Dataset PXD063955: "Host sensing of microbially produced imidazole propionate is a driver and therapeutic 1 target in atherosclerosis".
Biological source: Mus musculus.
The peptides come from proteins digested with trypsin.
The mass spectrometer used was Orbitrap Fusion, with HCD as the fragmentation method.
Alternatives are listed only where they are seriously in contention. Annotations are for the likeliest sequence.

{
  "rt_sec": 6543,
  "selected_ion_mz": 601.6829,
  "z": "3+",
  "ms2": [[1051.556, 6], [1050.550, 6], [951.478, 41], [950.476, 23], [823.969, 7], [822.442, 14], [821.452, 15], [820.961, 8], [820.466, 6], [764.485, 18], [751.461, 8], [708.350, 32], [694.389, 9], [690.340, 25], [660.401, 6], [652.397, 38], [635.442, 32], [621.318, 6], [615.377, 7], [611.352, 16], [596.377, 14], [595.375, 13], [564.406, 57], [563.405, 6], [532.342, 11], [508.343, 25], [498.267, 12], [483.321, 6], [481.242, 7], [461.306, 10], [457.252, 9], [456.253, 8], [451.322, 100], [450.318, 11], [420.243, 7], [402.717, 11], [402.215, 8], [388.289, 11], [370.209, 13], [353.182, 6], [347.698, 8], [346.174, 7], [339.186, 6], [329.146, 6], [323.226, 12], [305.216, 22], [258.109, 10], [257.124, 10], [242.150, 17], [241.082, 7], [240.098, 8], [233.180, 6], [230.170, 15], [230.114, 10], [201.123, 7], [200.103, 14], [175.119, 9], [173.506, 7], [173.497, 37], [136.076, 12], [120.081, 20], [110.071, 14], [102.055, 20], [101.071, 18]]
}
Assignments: 101.071 -> imm(Q), 102.055 -> imm(E), 242.150 -> b2, 305.216 -> cleaved tag, 329.146 -> internal AQE, 353.182 -> b3-NH3, 370.209 -> b3, 451.322 -> y1, 481.242 -> b4-NH3, 498.267 -> b4, 564.406 -> y2, 611.352 -> b5, 635.442 -> y3, 694.389 -> b6-H2O, 764.485 -> y4, 822.442 -> b7-H2O
Possible sequences:
1. LQQQLTQAQEALK(+304.21)	99%
Mods: a TMTpro tag on K13; Precursor mass error: +2.6 ppm; Explained intensity: 38%; Species: Mus musculus; Measured neutral mass: 1802.027 Da; Order not shown by the fragments: L1-Q2, T6-Q9